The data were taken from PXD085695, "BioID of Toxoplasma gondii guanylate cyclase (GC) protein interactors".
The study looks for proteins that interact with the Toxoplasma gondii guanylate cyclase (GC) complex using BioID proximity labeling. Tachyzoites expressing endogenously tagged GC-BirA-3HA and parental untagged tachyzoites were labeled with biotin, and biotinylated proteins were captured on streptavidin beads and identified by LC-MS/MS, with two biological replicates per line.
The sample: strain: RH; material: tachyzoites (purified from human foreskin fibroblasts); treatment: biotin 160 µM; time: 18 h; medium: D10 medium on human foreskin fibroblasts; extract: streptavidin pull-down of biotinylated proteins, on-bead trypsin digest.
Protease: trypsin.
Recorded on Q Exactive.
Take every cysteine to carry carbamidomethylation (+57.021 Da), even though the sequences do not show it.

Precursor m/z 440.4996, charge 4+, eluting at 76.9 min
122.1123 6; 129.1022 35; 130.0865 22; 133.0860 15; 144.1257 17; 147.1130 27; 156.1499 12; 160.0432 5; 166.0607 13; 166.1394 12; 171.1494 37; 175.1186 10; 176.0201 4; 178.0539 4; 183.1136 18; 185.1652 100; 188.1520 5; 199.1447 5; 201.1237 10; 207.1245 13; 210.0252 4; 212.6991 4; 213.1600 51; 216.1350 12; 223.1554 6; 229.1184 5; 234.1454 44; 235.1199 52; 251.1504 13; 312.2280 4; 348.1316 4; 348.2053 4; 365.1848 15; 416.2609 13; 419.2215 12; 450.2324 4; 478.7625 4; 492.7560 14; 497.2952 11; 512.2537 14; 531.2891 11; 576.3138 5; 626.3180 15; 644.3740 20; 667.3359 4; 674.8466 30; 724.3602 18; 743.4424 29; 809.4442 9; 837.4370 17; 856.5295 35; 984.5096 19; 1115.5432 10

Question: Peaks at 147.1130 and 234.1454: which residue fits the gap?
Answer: Gap of 87.0324 observed, consistent with residue mass 87.0320 for serine (S).

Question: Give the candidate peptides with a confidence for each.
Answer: VLVVPHRFEGIFMSK (very high, 99%)

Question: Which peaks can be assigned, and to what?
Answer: {"y1": 147.11, "y2": 234.15, "y3": 365.18, "y4": 512.25, "y10^2+": 626.32, "y11^2+": 674.85, "y11^3+": 450.23, "b2": 213.16, "b3": 312.23, "y1-H2O": 129.10, "y1-NH3": 130.09, "y2-H2O": 216.14, "a2": 185.17, "PHRFE internal": 667.34}